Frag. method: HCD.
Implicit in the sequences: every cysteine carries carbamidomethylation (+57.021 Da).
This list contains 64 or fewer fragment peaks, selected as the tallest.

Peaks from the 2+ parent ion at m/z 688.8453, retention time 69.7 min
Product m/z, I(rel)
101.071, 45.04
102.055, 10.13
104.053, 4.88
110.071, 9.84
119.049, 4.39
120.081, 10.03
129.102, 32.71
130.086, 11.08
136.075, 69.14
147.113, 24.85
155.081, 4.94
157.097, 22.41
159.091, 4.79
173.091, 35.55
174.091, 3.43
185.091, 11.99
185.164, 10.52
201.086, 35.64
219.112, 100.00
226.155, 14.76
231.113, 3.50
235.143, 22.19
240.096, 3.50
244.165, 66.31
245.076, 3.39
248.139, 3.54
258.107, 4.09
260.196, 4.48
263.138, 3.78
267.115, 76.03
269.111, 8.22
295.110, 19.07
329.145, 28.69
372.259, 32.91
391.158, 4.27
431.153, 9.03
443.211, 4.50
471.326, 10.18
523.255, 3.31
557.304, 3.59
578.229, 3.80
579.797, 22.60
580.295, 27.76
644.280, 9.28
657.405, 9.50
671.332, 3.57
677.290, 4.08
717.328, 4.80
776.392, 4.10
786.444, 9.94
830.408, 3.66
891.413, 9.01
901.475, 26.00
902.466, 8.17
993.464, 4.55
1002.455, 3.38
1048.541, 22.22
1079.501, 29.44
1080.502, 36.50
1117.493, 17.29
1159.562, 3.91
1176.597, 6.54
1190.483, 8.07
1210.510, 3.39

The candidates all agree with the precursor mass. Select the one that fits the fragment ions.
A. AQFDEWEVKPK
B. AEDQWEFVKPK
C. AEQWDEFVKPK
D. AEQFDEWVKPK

D, peptide AEQFDEWVKPK. Counting the matched b and y ions gives 5 for A, 6 for B, 8 for C and 11 for D.

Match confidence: 99%
Labelled peaks:
y2 244.165
Q immonium 101.071
b2 201.086
a2 173.091
y3 372.259
y1-H2O 129.102
b3 329.145
y9-NH3²⁺ 580.295
y7 901.475
y1 147.113
y9-H2O²⁺ 579.797
y8 1048.541
y2-H2O 226.155
y1-NH3 130.086
y4 471.326
E immonium 102.055
F immonium 120.081
y6 786.444
y5 657.405
int DEW 431.153
y9 1176.597
W immonium 159.091
int QFD 391.158